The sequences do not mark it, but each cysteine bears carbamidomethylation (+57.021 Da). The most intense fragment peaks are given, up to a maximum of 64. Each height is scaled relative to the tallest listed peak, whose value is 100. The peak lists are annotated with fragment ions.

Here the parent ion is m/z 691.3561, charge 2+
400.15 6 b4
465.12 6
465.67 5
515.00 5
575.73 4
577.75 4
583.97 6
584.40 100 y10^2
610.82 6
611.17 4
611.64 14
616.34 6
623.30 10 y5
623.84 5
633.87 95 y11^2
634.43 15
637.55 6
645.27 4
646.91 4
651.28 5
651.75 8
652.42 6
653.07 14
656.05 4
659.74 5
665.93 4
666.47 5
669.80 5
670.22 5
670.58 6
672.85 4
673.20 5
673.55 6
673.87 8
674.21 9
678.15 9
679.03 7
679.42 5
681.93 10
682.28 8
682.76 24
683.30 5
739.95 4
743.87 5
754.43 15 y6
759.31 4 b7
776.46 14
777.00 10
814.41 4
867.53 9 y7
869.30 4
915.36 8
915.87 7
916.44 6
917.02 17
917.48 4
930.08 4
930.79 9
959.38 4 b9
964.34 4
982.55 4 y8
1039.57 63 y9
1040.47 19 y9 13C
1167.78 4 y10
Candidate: DVKGDIMSLFEK (very high, 99%)
Mods: none | Molecular formula: C61H100N14O20S | Theoretical neutral mass: 1380.6959 Da | Precursor error: +1.3 ppm | Intensity explained: 48% | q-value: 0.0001 | Precursor neutral mass: 1380.698 Da

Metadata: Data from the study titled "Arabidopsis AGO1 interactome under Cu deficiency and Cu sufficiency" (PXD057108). The sample under study is from Arabidopsis thaliana. Sample details: strain: Col-0; material: seedlings; time: 12 days growth; extract: Strep-Tactin affinity purification of TST-AGO1 complexes. The peptides come from proteins digested with trypsin. Instrument and fragmentation method: Orbitrap Fusion, CID. Fragment tolerance: 0.5 m/z.